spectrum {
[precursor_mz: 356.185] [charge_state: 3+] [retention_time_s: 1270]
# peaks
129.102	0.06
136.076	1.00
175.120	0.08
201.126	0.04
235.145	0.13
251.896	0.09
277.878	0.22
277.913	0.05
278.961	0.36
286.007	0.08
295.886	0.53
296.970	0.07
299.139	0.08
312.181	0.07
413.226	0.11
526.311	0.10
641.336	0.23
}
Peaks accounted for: immonium Y (136.076), y1 (175.120), a2 (299.139), y2 (312.181), y3 (413.226), y4 (526.311), y5 (641.336)
Interpretation: YYVDITHR, probability 99%
Modifications: none
Bond coverage: 5 of 7
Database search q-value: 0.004
Precursor neutral mass: 1065.533 Da
Order not fixed by the main ion series: Y1-V3

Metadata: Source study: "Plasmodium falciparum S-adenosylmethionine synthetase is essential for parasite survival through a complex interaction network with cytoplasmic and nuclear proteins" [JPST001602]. The protein sample was treated with trypsin for digestion. The method of fragmentation was HCD.